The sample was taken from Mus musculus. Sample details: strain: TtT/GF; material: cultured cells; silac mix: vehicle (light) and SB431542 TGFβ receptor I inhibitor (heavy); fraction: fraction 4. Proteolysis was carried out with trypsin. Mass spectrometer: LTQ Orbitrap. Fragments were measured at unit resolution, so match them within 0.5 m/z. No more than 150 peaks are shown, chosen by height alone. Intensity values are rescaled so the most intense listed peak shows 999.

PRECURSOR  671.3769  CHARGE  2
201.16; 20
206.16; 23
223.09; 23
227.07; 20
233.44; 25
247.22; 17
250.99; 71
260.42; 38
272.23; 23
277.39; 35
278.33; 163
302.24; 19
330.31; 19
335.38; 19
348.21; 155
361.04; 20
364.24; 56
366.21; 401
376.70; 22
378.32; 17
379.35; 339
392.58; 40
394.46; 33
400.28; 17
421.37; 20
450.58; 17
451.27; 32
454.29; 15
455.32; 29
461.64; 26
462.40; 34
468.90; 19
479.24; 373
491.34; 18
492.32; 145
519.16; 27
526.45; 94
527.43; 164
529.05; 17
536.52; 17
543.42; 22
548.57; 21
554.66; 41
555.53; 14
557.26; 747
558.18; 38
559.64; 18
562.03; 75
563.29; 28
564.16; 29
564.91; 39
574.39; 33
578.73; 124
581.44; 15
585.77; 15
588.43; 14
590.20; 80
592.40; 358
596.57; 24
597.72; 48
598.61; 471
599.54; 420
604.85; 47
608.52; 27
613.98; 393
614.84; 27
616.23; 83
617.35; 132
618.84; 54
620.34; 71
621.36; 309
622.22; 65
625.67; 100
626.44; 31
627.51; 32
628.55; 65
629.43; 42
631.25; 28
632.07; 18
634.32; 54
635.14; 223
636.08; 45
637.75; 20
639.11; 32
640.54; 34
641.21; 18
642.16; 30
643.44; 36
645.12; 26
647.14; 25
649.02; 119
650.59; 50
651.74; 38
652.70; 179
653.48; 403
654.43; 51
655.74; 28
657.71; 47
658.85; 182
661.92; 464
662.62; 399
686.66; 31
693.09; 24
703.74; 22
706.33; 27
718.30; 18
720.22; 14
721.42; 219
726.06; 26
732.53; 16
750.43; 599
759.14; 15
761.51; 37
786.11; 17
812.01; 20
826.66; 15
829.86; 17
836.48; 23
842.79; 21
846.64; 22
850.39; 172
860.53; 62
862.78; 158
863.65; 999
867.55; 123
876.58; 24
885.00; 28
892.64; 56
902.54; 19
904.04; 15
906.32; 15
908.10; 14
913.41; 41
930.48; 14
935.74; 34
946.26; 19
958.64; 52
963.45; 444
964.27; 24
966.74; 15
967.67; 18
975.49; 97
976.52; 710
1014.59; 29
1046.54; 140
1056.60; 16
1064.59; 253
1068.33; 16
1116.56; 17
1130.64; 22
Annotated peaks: y2 +PR(+6) 278.33 | y3 +T 379.35 | y4 +I 492.32 | y5 +E 621.36 | y6 +E 750.43 | y7 +L 863.65 | y8 +L 976.52 | y9(2+) +H 557.26 | y10(2+) +L 613.98 | b3 +DLH 366.21 | b4 +L 479.24 | b5 +L 592.40 | b6 +E 721.42 | b7 +E 850.39 | b8 +I 963.45 | b9 +T 1064.59 | y8-H2O 958.64 | b3-H2O 348.21 | b5-H2O 574.39 | b9-H2O 1046.54 | a2 201.16 | a4 451.27 | p-H2O(2+) 661.92 | y5 M+1 622.22 | b8 M+1 964.27
Candidates, best first:
* DLHLLEEITPR(+6), 0.99
Mods: a heavy SILAC label on R11; Mass error: -0.2 ppm; Matched intensity: 54%; Taxon: Mus musculus